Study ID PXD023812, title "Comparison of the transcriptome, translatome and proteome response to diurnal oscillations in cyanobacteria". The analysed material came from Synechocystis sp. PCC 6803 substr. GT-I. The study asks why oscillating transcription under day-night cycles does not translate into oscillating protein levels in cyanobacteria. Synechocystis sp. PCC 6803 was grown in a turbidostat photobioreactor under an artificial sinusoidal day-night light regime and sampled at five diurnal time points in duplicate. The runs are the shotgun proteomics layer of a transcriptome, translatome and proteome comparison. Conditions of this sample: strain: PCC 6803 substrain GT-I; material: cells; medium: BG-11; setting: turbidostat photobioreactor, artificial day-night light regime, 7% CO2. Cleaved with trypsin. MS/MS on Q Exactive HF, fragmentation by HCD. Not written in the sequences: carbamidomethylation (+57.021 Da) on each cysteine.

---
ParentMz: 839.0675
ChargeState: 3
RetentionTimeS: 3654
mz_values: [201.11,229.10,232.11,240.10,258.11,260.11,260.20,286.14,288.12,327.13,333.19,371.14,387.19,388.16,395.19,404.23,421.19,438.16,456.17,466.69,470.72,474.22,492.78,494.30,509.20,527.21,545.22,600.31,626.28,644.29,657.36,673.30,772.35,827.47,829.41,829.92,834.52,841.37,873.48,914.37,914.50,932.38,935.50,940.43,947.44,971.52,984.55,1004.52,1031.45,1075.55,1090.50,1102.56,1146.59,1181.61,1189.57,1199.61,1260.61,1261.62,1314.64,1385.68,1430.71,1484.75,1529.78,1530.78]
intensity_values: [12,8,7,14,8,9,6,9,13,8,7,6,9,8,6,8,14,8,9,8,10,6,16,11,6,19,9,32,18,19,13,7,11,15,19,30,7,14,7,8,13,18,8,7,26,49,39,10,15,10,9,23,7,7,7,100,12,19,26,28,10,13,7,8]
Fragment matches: y11 1199.61; y9 971.52; y11²⁺ 600.31; y13 1385.68; y12 1314.64; y10 1102.56; b5-H2O 527.21; b6 644.29; b8 932.38; b6-H2O 626.28; b9 1031.45; y7 827.47; b2-H2O 240.10; y14 1484.75; y5 657.36; y8 914.50; int SEA 288.12; int PM-CO 201.11; y4 494.30; b7 772.35; int SEAV 387.19; b5 545.22; int VAD 286.14; int CV 260.11; b4-H2O 456.17; b8-H2O 914.37; b2 258.11; b3-H2O 327.13; int PM 229.10; int VQC 388.16; y11-H2O 1181.61; int CV-CO 232.11; y2 260.20
Best candidate: EQSEAVQCVVADPMGSGLYSFIK
Confidence in the match: 99%
Lower-ranked matches: none found
Calculated monoisotopic mass: 2514.1771 Da
Bonds covered: 16 of 22
Protein match: cysteine synthase (cysM, P72662)
Protein's organism: Synechocystis sp.
Measured neutral mass: 2514.181 Da
Residues the ladder does not order: E1-Q2, S3-A5, G17-L18, S20-F21, I22-K23